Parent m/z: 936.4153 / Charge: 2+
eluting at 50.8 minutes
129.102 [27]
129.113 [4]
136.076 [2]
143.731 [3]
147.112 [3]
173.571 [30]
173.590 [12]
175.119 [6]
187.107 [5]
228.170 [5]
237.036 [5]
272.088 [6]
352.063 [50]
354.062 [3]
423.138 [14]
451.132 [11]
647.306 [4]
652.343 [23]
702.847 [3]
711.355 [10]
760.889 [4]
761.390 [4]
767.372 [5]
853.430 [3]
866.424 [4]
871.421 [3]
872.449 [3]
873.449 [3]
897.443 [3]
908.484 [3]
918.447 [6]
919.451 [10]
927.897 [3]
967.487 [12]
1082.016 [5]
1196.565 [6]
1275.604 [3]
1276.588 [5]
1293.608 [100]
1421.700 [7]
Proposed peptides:
1. SC(mmts)DVKPNDTVDSLYNR - very high
Chemical formula: C76H122N22O29S2; Intensity explained: 69%; Protein's organism: Mus musculus; Neutral mass: 1870.816 Da
Fragment assignments:
129.113 R immonium
136.076 Y immonium
175.119 y1
228.170 internal-VK
237.036 b2
352.063 b3
423.138 a4
451.132 b4
647.306 y11²⁺
652.343 y5
702.847 y12-NH3²⁺
711.355 y12²⁺
760.889 y13²⁺
761.390 y13²⁺+i
767.372 y6
927.897 p-NH3²⁺
967.487 y8
1196.565 y10
1275.604 y11-H2O
1276.588 y11-NH3
1293.608 y11
1421.700 y12

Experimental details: The biological material was derived from Mus musculus. The study compares the lacrimal gland proteome of a mouse model of Sjögren's disease and aqueous-deficient dry eye with wild-type control mice. Lacrimal glands from 38-week-old male NOD-derived NOR/LtJ mice and age- and sex-matched BALB/c controls were analysed by label-free quantitative proteomics. Sample details: material: lacrimal gland; strain: BALB/c; health: healthy control; time: 38 weeks of age; extract: urea lysate, S-Trap tryptic digest. Cleavage enzyme: trypsin. The peptide ions were fragmented by HCD; the mass spectrometer was Orbitrap Fusion ETD.